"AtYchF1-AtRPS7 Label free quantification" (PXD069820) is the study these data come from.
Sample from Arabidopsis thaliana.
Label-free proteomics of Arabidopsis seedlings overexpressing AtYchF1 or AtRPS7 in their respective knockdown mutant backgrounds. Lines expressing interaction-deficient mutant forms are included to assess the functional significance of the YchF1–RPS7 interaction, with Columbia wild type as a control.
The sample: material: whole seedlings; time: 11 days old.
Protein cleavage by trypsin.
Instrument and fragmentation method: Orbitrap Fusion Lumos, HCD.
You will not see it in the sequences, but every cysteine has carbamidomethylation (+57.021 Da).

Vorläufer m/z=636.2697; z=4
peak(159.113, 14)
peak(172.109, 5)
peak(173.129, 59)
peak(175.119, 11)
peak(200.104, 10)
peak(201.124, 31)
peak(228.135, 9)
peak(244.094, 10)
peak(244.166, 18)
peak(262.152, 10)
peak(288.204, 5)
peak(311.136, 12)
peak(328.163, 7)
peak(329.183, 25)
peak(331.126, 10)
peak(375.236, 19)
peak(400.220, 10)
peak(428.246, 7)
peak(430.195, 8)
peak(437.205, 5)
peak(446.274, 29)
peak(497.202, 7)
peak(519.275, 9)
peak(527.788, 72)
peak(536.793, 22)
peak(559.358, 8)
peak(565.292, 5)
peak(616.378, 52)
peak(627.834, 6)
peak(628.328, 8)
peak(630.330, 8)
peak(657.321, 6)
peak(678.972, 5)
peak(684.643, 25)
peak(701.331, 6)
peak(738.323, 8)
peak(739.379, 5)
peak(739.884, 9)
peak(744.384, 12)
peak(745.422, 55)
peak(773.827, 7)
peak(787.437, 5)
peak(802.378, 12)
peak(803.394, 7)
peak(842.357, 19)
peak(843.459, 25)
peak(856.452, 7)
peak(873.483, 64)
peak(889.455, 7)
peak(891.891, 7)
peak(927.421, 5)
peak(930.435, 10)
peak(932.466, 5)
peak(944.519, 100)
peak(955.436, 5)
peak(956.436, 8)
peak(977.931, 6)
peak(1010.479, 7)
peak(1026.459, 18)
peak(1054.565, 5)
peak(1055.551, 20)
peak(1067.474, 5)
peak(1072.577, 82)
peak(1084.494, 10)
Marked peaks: y1 +R (175.119), y2 +S (262.152), y5 +YFE (701.331), y6 +T (802.378), y7 +Q (930.435), y12^2 (773.827), y13^2 +H (842.357), y14^2 +V (891.891), y16^2 +TA (977.931), y17^2 +P (1026.459), y17^3 (684.643), b3 +AGD (244.094), b4 +S (331.126)
Match: AGDSCPTAVHDFCGHQTYFESR [90%]
Theoretical neutral mass: 2541.0438 Da | Protein: Protein DJ-1 homolog D (DJ1D, Q9M8R4) | Precursor neutral mass: 2541.050 Da | Order not fixed by the main ion series: A1-D3, T7-A8, D11-H15, Y18-E20
Probably co-isolated: TVQAQEGLASLR (2+), giving b2 (201.124), y2 (288.204), b3 (329.183), y3 (375.236), b4 (400.220), y4 (446.274), y5 (559.358), y6 (616.378), b6 (657.321), y7 (745.422), y8 (873.483), y9 (944.519), y10 (1072.577)